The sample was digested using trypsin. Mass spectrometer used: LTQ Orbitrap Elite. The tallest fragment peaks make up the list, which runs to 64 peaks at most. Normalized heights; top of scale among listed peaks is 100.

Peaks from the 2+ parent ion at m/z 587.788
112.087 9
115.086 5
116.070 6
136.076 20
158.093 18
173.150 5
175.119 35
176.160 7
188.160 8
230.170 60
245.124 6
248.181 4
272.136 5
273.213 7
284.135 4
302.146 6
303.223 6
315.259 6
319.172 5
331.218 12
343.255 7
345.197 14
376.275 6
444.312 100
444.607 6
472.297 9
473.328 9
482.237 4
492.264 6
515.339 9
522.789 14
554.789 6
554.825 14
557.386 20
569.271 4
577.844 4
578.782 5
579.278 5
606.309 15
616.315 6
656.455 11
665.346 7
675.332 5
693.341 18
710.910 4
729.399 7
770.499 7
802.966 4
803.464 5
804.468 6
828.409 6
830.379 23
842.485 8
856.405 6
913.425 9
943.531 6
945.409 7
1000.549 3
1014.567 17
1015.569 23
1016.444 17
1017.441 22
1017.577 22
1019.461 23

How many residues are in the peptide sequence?
It contains 8 residues.

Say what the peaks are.
175.119 [y1], 319.172 [y3], 482.237 [y4], 569.271 [y5], 830.379 [y7], 345.197 [b1], 492.264 [b2], 606.309 [b3], 693.341 [b4], 856.405 [b5], 913.425 [b6], 158.093 [y1-NH3], 245.124 [y2-NH3], 302.146 [y3-NH3], 675.332 [b4-H2O], 665.346 [a4], 828.409 [a5], 578.782 [parent-H2O²⁺], 579.278 [parent-NH3²⁺], 112.087 [imm(R-NH3)], 136.076 [imm(Y)], 230.170 [whole tag]

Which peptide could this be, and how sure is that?
[+229.1629]-DFNSYGSR - 99%